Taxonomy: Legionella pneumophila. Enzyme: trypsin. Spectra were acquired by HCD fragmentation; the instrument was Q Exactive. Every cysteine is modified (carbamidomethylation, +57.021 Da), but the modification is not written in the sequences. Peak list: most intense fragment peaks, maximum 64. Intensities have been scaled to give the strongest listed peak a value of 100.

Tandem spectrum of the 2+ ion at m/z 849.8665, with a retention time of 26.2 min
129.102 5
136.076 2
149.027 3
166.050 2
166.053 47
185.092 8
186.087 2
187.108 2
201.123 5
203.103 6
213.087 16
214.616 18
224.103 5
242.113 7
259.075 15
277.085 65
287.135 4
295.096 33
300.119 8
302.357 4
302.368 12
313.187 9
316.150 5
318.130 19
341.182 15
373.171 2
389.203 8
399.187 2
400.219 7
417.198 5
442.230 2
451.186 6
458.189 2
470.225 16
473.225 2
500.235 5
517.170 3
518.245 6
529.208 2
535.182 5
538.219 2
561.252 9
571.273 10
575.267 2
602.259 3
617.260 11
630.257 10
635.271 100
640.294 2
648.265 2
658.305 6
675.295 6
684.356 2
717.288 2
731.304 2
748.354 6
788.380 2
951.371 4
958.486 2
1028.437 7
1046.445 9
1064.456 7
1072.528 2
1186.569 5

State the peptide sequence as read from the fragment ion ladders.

Precursor record: m/z 849.8665 | charge 2+ | neutral mass 1697.718 Da.

Stepping through the y ions from the C-terminus, beginning from water plus a proton (19.018):
y1 166.053: +147.035 = M(+15.99)
y2 295.096: +129.043 = E
y? 451.186: +156.090 = a gap (could be R, or G + V, in either order)
y? 538.219: +87.033 = S
y? 635.271: +97.052 = P
y? 748.354: +113.083 = L/I
The last y ion falls 950.37 short of MH+, which corresponds to unidentified residues

b ions in order from the N-terminus, measured from a proton (1.007):
b2 203.103: +202.096 = a gap (could be A + M, or T + T, in either order)
b3 318.130: +115.027 = D
b4 417.198: +99.068 = V
b5 518.245: +101.047 = T
b6 575.267: +57.022 = G
b? 951.371: +376.104 = unidentified residues
b? 1064.456: +113.085 = L/I

That gives [202.096]DVTG[376.104]LPS[156.090]EM(ox); these steps do not settle the rest. Any L could be I.

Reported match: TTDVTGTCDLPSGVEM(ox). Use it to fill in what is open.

202.096 = TT (calculated 202.095)
376.104 = TC(cam)D (calculated 376.105)
156.090 = GV (calculated 156.090)
The peptide's calculated mass is 1697.712 Da.

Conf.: 99%
Assignments:
166.053  y1 +M(ox)
295.096  y2 +E
451.186  y4 +GV
538.219  y5 +S
635.271  y6 +P
748.354  y7 +L
203.103  b2 +TT
318.130  b3 +D
417.198  b4 +V
518.245  b5 +T
575.267  b6 +G
951.371  b9 +TCD
1064.456  b10 +L
277.085  y2-H2O
571.273  y6-CH4SO
617.260  y6-H2O
684.356  y7-CH4SO
185.092  b2-H2O
300.119  b3-H2O
399.187  b4-H2O
500.235  b5-H2O
658.305  b7-H2O
1046.445  b10-H2O
389.203  a4
201.123  internal VT
224.103  internal PSG-H2O
242.113  internal PSG
316.150  internal TDV
341.182  internal PSGV
373.171  internal DVTG
470.225  internal PSGVE